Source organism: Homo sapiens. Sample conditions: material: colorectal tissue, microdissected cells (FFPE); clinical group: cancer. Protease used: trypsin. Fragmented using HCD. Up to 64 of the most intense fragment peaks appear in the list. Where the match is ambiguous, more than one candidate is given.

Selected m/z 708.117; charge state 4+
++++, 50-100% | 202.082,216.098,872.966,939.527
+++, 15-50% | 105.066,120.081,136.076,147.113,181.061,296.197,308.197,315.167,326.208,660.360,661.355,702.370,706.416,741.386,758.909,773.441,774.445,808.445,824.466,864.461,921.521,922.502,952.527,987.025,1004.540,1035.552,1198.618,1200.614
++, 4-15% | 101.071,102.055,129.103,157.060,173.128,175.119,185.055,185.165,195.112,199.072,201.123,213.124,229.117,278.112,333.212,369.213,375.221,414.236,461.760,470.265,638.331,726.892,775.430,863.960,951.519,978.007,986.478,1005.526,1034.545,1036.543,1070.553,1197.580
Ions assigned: 147.113 -> y1; 333.212 -> y3; 706.416 -> y6; 1004.540 -> y9; 702.370 -> y12++; 758.909 -> y13++; 808.445 -> y14++; 872.966 -> y15++; 922.502 -> y16++; 202.082 -> b2; 315.167 -> b3; 414.236 -> b4; 129.103 -> y1-H2O; 775.430 -> y7-H2O; 863.960 -> y15-H2O++; 864.461 -> y15-NH3++; 1034.545 -> y18-H2O++; 185.055 -> b2-NH3; 470.265 -> internal EVLQ; 101.071 -> immonium Q; 102.055 -> immonium E; 136.076 -> immonium Y
Shortlist:
#1 SNLVDNTNQVEVLQRDPNSPLYSVK (near certain)
PTMs: none | Molecular formula: C121H197N35O43 | Bond coverage: 12 of 24 | Precursor neutral mass: 2828.439 Da